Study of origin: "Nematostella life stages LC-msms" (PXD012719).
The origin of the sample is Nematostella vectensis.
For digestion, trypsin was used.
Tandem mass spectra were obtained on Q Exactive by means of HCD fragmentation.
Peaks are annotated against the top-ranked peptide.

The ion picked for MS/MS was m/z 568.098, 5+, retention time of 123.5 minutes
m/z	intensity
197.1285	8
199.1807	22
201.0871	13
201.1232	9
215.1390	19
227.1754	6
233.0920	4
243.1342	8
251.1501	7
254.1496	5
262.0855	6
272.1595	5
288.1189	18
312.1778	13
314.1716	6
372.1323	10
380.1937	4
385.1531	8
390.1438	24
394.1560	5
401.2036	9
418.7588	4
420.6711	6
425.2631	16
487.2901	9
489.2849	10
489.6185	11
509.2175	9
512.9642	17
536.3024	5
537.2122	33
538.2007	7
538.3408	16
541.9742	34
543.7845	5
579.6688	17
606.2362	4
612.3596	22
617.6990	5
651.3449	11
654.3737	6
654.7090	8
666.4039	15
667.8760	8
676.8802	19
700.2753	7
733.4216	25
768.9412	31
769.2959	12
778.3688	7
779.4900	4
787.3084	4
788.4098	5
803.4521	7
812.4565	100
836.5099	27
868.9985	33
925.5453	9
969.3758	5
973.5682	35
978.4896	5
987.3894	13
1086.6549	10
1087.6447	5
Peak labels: 312.18 -> y2 +HR, 425.26 -> y3 +I, 538.34 -> y4 +I, 666.40 -> y5 +Q, 779.49 -> y6 +L, 836.51 -> y7 +G, 418.76 -> y7^2, 973.57 -> y8 +H, 487.29 -> y8^2, 1086.65 -> y9 +L, 612.36 -> y10^2 +H, 676.88 -> y11^2 +E, 733.42 -> y12^2 +L, 489.28 -> y12^3, 768.94 -> y13^2 +A, 512.96 -> y13^3, 812.46 -> y14^2 +S, 541.97 -> y14^3, 869.00 -> y15^2 +I, 579.67 -> y15^3, 925.55 -> y16^2 +I, 262.09 -> b2 +C(cam)T, 390.14 -> b3 +Q, 537.21 -> b4 +F, 700.28 -> b5 +Y, 787.31 -> b6 +S, 987.39 -> b8 +AE, 667.88 -> y11-H2O^2, 803.45 -> y14-H2O^2, 372.13 -> b3-H2O, 769.30 -> b6-H2O, 969.38 -> b8-H2O, 509.22 -> a4, 199.18 -> int(II-CO), 201.09 -> int(AE), 201.12 -> int(IS), 215.14 -> int(EI-CO), 227.18 -> int(II), 243.13 -> int(EI), 251.15 -> int(HL), 254.15 -> int(ISA-H2O), 272.16 -> int(ISA), 288.12 -> int(SAE), 314.17 -> int(AEI), 380.19 -> int(LEH), 401.20 -> int(SAEI), 489.62 -> y12^3 isotope
Leading candidate: C(cam)TQFYSAEIISALEHLHGLQIIHR
Est. probability: 99%
Close rivals: none found
Modified residues: carbamidomethylation on C1
Chemical formula: C127H198N36O36S
Monoisotopic mass: 2835.4490 Da
Share of listed intensity explained: 88%
Cleavages seen: 20 of 23
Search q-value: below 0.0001
Organism: Nematostella vectensis
Observed mass: 2835.454 Da